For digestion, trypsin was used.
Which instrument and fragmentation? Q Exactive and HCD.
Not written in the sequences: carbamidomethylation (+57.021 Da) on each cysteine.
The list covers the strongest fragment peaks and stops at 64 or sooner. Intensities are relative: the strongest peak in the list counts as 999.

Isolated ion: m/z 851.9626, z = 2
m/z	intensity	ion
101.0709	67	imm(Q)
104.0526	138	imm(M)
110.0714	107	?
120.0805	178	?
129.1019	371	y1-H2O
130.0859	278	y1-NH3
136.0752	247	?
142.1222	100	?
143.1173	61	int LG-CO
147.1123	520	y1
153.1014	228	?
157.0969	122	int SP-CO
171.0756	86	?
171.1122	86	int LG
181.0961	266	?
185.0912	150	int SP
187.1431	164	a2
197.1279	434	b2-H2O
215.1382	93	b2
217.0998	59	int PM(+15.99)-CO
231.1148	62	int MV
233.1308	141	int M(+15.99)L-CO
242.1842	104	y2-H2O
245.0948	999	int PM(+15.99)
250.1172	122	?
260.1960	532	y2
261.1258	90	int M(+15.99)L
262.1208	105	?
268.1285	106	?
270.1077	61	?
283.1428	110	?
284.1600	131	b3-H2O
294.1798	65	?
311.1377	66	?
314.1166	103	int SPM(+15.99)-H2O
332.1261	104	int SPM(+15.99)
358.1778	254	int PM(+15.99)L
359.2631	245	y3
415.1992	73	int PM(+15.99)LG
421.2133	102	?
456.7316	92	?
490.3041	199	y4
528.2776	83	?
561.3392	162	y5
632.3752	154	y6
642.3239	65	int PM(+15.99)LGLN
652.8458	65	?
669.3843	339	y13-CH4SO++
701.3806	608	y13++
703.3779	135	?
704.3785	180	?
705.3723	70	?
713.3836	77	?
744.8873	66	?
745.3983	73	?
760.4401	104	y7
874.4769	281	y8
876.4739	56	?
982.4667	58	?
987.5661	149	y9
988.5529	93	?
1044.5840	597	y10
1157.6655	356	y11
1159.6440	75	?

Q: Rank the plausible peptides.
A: ITSPM(+15.99)LGLNQAAMVLK (confidence 0.99)

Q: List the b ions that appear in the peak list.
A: b2.